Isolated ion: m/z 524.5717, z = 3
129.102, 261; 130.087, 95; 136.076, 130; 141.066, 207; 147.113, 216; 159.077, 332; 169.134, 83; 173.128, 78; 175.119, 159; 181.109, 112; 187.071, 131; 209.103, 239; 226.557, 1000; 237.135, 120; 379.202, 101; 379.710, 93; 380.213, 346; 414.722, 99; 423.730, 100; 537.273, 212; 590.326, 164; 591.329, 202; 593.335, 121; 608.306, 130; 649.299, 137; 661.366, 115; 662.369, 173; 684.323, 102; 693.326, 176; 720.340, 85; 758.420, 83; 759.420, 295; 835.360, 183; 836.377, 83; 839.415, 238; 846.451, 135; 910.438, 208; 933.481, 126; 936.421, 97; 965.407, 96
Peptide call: GEYRVDDEASATMK (confidence 99%)
Mods: none | Theoretical neutral mass: 1570.6933 Da | Error: -0.0 ppm | Share of listed intensity explained: 30% | Bonds covered: 7 of 13 | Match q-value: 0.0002 | Precursor neutral mass: 1570.693 Da
Ions assigned: a2 at 159.077, y1-18 at 129.102, y1 at 147.113, y5 at 537.273, b7 at 835.360, y12^2+ at 693.326, b2 at 187.071, Imm-Y at 136.076, y6 at 608.306, y12-18^2+ at 684.323, y3 at 379.202, y1-17 at 130.087, b6 at 720.340

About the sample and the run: The specimen is from Fomitopsis pinicola. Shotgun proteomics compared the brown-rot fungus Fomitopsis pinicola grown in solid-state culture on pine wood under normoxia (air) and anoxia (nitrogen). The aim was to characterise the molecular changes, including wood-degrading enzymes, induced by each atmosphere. The digest was prepared with trypsin. Spectra from Orbitrap Exploris 480.